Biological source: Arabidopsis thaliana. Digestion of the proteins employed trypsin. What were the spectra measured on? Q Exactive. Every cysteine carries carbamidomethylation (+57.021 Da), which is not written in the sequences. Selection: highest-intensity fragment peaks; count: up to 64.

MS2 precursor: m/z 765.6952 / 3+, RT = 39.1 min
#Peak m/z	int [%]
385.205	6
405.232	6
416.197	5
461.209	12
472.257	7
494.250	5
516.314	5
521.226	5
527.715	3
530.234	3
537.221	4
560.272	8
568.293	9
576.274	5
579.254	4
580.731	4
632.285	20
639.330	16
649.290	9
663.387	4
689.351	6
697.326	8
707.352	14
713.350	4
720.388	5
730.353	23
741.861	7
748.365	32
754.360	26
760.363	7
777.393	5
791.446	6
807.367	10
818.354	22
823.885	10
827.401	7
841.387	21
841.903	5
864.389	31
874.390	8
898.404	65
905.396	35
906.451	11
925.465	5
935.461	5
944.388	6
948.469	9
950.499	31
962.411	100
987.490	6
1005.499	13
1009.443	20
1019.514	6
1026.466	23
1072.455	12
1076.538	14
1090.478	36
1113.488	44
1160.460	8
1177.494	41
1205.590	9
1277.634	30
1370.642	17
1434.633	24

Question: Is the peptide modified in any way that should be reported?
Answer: Yes. Mods: oxidation on M22.

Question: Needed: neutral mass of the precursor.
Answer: In daltons, 2294.064, from (m/z − 1.00728) × 3.

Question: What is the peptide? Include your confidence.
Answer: TAGGFSGAVISGLSQGSGEYFM(+15.99)R (secure, 99%)

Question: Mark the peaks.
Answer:
y8	962.411
y8-CH4SO	898.404
y10-CH4SO	1113.488
y10	1177.494
y9	1090.478
y7	905.396
b9	748.365
y13	1434.633
b9-H2O	730.353
y9-CH4SO	1026.466
y6	818.354
y7-CH4SO	841.387
y4	632.285
b12	1005.499
y9-H2O	1072.455
y15^2+	823.885
b8	649.290
b11	948.469
y5-CH4SO	697.326
y10-NH3	1160.460
b12-H2O	987.490
y8-H2O	944.388
b6	521.226
b5-H2O	416.197
y9-NH3^2+	537.221
y10-NH3^2+	580.731

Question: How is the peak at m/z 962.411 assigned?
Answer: Peak at m/z 962.411, assigned y8: the last 8 residues (GSGEYFMR), charge 1+.

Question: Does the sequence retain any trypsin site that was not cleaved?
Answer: The peptide contains none.